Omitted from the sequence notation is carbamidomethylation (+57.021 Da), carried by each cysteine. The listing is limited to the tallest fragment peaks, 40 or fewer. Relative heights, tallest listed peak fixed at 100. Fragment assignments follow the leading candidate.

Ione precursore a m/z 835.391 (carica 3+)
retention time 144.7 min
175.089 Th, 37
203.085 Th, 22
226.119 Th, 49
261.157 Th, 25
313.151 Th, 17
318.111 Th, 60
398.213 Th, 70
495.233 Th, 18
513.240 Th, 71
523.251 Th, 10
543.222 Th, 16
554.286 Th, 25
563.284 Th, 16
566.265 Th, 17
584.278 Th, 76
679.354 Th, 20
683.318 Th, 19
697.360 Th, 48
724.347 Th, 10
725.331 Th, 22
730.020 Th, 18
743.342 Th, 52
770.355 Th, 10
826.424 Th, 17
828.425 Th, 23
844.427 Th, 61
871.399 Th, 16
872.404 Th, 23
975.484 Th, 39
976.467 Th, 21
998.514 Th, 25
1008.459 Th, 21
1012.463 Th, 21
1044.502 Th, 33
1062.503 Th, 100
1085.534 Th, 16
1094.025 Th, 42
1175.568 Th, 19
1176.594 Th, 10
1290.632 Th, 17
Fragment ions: y(2) +NK at 261.157, y(3) +H at 398.213, y(4) +N(deam) at 513.240, y(5) +A at 584.278, y(6) +L at 697.360, y(7) +F at 844.427, y(9) +SM at 1062.503, y(19)(2+) at 1094.025, b(2) +MA at 203.085, b(3) +D at 318.111, b(5) +PQ at 543.222, b(7) +SI at 743.342, b(8) +Q at 871.399, y(4)-18 at 495.233, y(9)-18 at 1044.502, y(15)-18(2+) at 872.404, b(7)-18 at 725.331, a(2) at 175.089, internal-PQ at 226.119, internal-PQS at 313.151
Putative peptide: MADPQSIQESQNLSMFLAN(deam)HNK, very high
Mods: deamidation on N19; Calculated mass: 2503.1472 Da; Bond coverage: 12 of 21; Taxon: Homo sapiens; Order taken from the database: M1-A2, P4-Q5, S6-I7, E9-L13, S14-M15, N21-K22

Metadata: Taxonomy: Homo sapiens. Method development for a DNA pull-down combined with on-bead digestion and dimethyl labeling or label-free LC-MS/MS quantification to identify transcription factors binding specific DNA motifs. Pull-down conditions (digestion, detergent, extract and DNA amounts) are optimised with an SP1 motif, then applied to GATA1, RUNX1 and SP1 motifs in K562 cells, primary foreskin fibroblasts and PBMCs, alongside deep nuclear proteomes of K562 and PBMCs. Conditions of this sample: material: peripheral blood mononuclear cell nuclear extract; treatment: none (nuclear proteome); extract: nuclear extract, FASP digest; method: label-free, SAX fractionation; fraction: SAX pH 4. Digest: trypsin. Spectra were acquired by HCD fragmentation.